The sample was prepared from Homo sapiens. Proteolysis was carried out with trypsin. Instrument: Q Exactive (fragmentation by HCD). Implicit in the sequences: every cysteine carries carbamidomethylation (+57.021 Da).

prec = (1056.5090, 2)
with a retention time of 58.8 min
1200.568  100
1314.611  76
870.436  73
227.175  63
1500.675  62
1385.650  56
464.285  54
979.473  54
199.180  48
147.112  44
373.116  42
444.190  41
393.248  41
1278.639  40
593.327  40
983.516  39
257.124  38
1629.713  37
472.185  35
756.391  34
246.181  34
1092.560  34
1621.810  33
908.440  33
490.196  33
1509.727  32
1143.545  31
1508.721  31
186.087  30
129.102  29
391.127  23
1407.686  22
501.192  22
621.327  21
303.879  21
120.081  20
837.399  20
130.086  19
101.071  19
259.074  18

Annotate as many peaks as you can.
  101.071 immonium Q
  120.081 immonium F
  129.102 y1-H2O
  130.086 y1-NH3
  147.112 y1
  186.087 int. GQ
  199.180 a2
  227.175 b2
  246.181 y2
  257.124 int. AGQ
  393.248 y3
  464.285 y4
  593.327 y5
  756.391 y6
  870.436 y7
  983.516 y8
  1143.545 y9
  1200.568 y10
  1314.611 y11
  1385.650 y12
  1500.675 y13
  1629.713 y14

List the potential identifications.
  LLAGQEDANGCINYEAFVK (confidence 99%)

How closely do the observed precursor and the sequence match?
The expected m/z is 1056.5070, making the error +1.9 ppm.